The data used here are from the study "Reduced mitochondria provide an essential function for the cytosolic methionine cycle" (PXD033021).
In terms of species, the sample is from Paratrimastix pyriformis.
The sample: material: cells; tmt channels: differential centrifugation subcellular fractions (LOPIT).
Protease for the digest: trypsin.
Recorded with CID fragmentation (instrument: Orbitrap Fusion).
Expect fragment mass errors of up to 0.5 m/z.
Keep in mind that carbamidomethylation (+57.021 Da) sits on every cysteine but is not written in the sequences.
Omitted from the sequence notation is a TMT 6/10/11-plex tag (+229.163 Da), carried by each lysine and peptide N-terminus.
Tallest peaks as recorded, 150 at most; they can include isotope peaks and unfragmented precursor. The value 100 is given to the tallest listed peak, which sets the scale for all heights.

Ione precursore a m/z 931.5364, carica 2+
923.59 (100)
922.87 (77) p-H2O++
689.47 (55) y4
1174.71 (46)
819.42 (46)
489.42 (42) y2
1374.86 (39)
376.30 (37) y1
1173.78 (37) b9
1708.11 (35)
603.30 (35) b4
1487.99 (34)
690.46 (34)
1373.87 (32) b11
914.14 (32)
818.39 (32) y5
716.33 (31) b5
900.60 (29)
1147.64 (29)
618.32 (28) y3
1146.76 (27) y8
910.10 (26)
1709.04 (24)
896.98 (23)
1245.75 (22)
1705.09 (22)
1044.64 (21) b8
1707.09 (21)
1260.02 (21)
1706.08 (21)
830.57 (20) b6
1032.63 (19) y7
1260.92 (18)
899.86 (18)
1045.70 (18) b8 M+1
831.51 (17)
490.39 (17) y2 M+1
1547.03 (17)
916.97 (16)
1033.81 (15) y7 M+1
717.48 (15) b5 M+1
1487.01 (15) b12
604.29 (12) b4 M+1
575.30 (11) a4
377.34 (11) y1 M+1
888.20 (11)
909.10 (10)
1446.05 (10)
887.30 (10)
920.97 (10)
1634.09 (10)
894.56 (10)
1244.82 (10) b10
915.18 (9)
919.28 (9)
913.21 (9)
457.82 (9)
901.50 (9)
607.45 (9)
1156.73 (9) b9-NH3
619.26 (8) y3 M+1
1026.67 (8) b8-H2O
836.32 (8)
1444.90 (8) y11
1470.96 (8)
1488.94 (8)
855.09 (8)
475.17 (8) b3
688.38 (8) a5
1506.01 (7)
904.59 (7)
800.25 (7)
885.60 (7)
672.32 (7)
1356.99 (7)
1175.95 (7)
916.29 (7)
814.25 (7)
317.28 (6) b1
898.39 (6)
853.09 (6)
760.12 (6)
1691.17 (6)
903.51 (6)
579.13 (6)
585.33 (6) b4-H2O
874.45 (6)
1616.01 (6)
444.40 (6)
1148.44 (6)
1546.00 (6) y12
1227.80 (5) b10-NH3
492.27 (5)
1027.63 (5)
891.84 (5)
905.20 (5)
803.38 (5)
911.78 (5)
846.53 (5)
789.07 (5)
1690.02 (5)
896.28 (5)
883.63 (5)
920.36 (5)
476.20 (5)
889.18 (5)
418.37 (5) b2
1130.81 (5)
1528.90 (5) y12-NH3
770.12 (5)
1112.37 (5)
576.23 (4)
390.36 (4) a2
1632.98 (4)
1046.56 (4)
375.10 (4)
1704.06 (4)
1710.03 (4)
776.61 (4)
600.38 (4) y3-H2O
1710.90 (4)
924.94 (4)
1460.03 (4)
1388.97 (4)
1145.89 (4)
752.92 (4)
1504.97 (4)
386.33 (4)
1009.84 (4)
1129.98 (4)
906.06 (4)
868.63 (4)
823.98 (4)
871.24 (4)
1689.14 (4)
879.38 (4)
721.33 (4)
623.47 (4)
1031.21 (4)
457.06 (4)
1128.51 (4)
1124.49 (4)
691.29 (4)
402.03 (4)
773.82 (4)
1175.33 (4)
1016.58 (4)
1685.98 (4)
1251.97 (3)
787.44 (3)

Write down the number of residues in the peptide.
13 residues in total.

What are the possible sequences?
STGQLNTLEAEIK 0.99

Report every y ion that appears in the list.
y1, y2, y3, y4, y5, y7, y8, y11 and y12.

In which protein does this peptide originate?
Splicing factor Cactin (PAPYR_9748, A0ABQ8UEU6), residues 308 to 320.

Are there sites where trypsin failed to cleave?
Zero.